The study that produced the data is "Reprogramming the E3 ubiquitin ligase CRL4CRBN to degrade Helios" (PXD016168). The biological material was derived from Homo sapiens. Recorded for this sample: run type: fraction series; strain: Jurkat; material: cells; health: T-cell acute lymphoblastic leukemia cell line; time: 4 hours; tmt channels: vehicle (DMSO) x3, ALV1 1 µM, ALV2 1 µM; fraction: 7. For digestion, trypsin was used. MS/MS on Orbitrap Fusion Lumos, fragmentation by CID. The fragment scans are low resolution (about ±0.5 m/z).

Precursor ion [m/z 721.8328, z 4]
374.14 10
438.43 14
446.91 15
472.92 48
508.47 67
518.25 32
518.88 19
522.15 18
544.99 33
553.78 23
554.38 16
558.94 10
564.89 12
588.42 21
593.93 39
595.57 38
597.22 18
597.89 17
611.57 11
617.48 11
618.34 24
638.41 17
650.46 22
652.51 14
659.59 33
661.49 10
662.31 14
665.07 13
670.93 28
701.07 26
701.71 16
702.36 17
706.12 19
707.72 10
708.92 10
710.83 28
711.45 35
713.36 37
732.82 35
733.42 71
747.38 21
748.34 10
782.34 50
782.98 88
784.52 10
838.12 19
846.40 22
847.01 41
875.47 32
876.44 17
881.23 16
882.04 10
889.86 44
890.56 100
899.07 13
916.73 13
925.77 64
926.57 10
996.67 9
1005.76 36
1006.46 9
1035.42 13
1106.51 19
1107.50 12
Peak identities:
638.41 → y5
544.99 → y9++
595.57 → y10++
659.59 → y11++
732.82 → y12++
782.34 → y13++
522.15 → y13+++
846.40 → y14++
564.89 → y14+++
593.93 → y15+++
925.77 → y16++
1005.76 → y17++
670.93 → y17+++
713.36 → y18+++
618.34 → b3
747.38 → b4
875.47 → b5
1035.42 → b6
1106.51 → b7
784.52 → b11++
899.07 → b13++
889.86 → y15++ or b13-H2O++
748.34 → b4 M+1
876.44 → b5 M+1
1107.50 → b7 M+1
Putative IDs:
* [+229.1629]-WSDEQC[+57.0215]ASQVM[+15.9949]QTGQQHPQTHR [almost certain, 99%]
Mods: a TMT 6/10/11-plex tag on the N-terminus, carbamidomethylation on C6 and oxidation on M11
Bond coverage: 12 of 21
Protein's organism: Homo sapiens
Order not fixed by the main ion series: W1-D3, G14-H17, P18-R22